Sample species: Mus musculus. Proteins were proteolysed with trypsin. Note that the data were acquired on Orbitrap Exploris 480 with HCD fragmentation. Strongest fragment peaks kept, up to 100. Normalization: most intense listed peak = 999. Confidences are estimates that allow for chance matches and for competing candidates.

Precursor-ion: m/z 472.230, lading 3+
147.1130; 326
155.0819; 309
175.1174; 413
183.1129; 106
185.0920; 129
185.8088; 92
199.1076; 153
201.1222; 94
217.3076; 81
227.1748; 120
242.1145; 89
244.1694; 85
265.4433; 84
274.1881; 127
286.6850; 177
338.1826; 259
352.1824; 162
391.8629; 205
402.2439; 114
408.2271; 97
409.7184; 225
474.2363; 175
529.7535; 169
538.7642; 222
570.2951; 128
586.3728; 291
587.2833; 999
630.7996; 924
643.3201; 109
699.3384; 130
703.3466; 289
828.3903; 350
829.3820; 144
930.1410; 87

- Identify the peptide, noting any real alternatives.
  GPSPEEMDIQRR
Reliability: 0.99
Could also be: none

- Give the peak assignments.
  b2 = 155.08; y1 = 175.12; internal-PS = 185.09; b3 = 242.11; y4(2+) = 286.69; y9(3+) = 391.86; y6(2+) = 409.72; y7(2+) = 474.24; y8-18(2+) = 529.75; y8(2+) = 538.76; y9(2+) = 587.28; y10(2+) = 630.80